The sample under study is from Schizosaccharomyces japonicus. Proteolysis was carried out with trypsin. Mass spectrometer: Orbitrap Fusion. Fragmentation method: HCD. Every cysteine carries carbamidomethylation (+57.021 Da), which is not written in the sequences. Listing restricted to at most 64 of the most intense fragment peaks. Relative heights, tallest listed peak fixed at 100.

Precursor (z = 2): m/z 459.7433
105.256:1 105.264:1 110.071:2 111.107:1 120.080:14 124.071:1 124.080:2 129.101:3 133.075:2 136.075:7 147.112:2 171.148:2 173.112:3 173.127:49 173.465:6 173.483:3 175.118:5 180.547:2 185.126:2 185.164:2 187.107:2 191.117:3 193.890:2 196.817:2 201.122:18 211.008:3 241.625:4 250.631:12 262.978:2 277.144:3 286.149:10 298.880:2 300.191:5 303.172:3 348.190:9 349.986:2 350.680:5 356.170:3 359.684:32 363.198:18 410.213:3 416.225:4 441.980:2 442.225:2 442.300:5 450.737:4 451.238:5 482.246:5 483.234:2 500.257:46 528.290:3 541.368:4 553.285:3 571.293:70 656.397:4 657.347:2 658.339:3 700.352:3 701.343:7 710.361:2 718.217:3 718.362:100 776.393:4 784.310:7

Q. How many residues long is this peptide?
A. Its length is 8 residues.

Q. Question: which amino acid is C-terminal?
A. R, arginine.

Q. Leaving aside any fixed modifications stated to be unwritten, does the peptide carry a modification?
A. None to report.

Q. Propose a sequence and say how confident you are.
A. SLFAHTSR (confidence 0.99)

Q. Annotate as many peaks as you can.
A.
* 718.36 = y6
* 571.29 = y5
* 173.13 = a2
* 500.26 = y4
* 359.68 = y6^2
* 201.12 = b2
* 363.20 = y3
* 120.08 = imm. F
* 250.63 = y4^2
* 286.15 = y5^2
* 348.19 = b3
* 482.25 = y4-H2O
* 350.68 = y6-H2O^2
* 175.12 = y1
* 450.74 = parent-H2O^2
* 416.23 = y7^2
* 241.63 = y4-H2O^2
* 553.29 = y5-H2O
* 700.35 = y6-H2O
* 277.14 = y5-H2O^2
* 356.17 = int. FAH
* 483.23 = y4-NH3
* 110.07 = imm. H

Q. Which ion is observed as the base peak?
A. The m/z 718.362 peak is y6, meaning the last 6 residues (FAHTSR), charge 1+.